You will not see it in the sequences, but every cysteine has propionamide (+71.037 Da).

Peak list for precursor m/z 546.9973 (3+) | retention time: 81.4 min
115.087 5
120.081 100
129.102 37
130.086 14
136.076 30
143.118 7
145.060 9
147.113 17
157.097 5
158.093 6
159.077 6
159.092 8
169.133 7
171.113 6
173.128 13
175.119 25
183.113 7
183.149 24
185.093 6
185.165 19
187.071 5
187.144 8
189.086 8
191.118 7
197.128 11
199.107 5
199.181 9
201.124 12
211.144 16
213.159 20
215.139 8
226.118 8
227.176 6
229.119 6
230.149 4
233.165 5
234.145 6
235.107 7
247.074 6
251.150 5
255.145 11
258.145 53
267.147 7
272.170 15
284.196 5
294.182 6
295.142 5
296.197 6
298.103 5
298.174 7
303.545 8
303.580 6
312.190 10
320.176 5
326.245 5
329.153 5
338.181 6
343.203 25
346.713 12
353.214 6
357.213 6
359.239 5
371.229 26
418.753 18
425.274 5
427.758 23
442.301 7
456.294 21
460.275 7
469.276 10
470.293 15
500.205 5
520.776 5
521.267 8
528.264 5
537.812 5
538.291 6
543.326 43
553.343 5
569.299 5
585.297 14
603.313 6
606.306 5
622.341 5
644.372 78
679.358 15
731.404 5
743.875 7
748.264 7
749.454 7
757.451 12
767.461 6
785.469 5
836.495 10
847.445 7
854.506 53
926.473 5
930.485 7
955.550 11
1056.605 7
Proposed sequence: SGLLVLTTPLTSLAPR, probability 0.99
PTMs: none
Error: -0.9 ppm
Matched intensity: 58%
Backbone bonds with an ion: 14 of 15
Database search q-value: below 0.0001
Protein: Bifunctional coenzyme A synthase (COASY, E1BEL9)
Explained peaks: 143.118 = internal GL-CO; 145.060 = b2; 158.093 = y1-NH3; 171.113 = internal GL; 173.128 = internal SL-CO; 175.119 = y1; 183.113 = internal SL-H2O; 183.149 = internal PL-CO; 185.165 = internal LV-CO; 187.144 = internal LT-CO; 189.086 = internal TS; 197.128 = internal LT-H2O; 199.107 = internal TP; 199.181 = internal LL-CO; 201.124 = internal SL; 211.144 = internal PL; 213.159 = internal LV; 215.139 = internal LT; 227.176 = internal LL; 230.149 = a3; 255.145 = y2-NH3; 258.145 = b3; 272.170 = y2; 284.196 = internal GLL; 294.182 = internal TPL-H2O; 312.190 = internal TPL; 326.245 = internal LLV; 343.203 = y3; 353.214 = b4-H2O; 371.229 = b4; 418.753 = y8-H2O^2+; 427.758 = y8^2+; 442.301 = a5; 456.294 = y4; 469.276 = y9-H2O^2+; 470.293 = b5; 543.326 = y5; 644.372 = y6; 757.451 = y7; 767.461 = b8-H2O; 785.469 = b8; 836.495 = y8-H2O; 854.506 = y8; 955.550 = y9; 1056.605 = y10

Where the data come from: The analysed material came from Bos taurus. Conditions of this sample: strain: German Holstein; material: kidney cortex and medulla; medium: total mixed ration, 15% crude protein. Digest: trypsin. Instrument = Q Exactive HF.